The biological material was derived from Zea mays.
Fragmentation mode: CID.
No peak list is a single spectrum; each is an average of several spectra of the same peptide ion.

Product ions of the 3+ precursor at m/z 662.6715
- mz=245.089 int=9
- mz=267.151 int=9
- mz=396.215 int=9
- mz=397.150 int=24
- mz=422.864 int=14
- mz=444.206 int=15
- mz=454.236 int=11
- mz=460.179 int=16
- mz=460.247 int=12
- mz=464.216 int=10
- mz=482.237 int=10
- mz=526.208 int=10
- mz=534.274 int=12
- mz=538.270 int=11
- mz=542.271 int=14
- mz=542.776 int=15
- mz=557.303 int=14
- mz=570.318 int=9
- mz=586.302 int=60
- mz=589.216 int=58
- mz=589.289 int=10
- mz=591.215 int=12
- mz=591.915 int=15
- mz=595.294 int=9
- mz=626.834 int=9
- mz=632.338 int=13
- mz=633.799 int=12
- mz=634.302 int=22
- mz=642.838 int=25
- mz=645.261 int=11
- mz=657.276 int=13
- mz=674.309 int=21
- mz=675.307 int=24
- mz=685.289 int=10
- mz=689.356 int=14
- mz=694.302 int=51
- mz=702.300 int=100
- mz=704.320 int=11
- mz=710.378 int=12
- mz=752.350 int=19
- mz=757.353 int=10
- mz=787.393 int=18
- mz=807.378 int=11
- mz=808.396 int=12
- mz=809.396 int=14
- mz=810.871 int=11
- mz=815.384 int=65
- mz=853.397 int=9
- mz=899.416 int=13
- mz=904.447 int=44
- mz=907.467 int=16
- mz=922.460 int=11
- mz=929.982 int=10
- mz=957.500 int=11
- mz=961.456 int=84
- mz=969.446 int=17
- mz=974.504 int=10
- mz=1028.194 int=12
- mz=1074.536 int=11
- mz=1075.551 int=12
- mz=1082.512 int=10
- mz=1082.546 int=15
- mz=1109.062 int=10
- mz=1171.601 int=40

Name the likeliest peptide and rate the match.
C[Carbamidomethyl]GIEEILPLGPLNEFER
Estimated probability: 99%

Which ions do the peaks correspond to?
m/z 694.30: y5
m/z 807.38: y6
m/z 904.45: y7
m/z 961.46: y8
m/z 1074.54: y9
m/z 1171.60: y10
m/z 586.30: y10 2+
m/z 642.84: y11 2+
m/z 460.18: b4
m/z 589.22: b5
m/z 702.30: b6
m/z 815.38: b7
m/z 1082.55: b10
m/z 444.21: y7-NH3 2+
m/z 674.31: a6
m/z 787.39: a7
m/z 1075.55: y9 13C